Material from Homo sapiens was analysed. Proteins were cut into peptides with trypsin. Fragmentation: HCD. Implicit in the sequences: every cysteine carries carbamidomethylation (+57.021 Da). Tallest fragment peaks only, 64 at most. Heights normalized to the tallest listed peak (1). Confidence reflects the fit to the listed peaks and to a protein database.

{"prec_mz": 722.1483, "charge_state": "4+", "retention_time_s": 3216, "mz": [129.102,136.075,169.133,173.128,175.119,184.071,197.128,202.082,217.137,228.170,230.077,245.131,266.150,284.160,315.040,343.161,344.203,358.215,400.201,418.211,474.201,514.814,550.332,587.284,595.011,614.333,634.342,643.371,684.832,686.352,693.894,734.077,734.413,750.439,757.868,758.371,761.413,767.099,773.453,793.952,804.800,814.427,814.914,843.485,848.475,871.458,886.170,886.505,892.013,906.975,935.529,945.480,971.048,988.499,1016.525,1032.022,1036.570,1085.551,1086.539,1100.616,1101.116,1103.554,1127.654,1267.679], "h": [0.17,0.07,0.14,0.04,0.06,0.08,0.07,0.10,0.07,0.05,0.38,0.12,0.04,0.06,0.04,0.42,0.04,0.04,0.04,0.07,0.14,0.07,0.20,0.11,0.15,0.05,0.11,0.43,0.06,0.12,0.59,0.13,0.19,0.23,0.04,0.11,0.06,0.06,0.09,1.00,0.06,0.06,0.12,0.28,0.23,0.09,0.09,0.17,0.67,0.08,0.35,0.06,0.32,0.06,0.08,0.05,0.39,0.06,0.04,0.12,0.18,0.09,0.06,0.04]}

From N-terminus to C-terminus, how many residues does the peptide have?
A total of 26 residues.

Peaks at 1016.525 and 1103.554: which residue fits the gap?
The spacing of 87.029 matches serine (S), whose residue mass is 87.032.

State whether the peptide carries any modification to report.
No.

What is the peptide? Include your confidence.
NDIMLVKMASPVSITWAVRPLTLSSR 0.99

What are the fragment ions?
PV-CO internal 169.133, y1 175.119, PV internal 197.128, a2 202.082, IM-CO internal 217.137, VK internal 228.170, b2 230.077, IM internal 245.131, SPV-H2O internal 266.150, SPV internal 284.160, b3 343.161, MLV internal 344.203, IML internal 358.215, KMAS internal 418.211, b4 474.201, y9^2+ 514.814, y10^2+ 550.332, b5 587.284, y16^3+ 595.011, y11^2+ 643.371, b6 686.352, y12^2+ 693.894, y20^3+ 734.077, y20^3+ M+1 734.413, y13^2+ 750.439, y21^3+ 767.099, y7 773.453, y14^2+ 793.952, y22^3+ 804.800, y15^2+ 843.485, y23^3+ 848.475, y24^3+ 886.170, y24^3+ M+1 886.505, y16^2+ 892.013, y17^2+ 935.529, b8 945.480, y18^2+ 971.048, b9 1016.525, y19^2+ 1036.570, b10-H2O 1085.551, b10-NH3 1086.539, y20^2+ 1100.616, y20^2+ M+1 1101.116, b10 1103.554

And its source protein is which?
Kallikrein-11 (KLK11, Q9UBX7), residues 141 to 166.

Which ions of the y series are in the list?
y1, y7, y9, y10, y11, y12, y13, y14, y15, y16, y17, y18, y19, y20, y21, y22, y23 and y24.

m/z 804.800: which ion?
The ion at m/z 804.800 is y22^3+, corresponding to the last 22 residues (LVKMASPVSITWAVRPLTLSSR), charge 3+.

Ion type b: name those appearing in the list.
b2, b3, b4, b5, b6, b8, b9 and b10.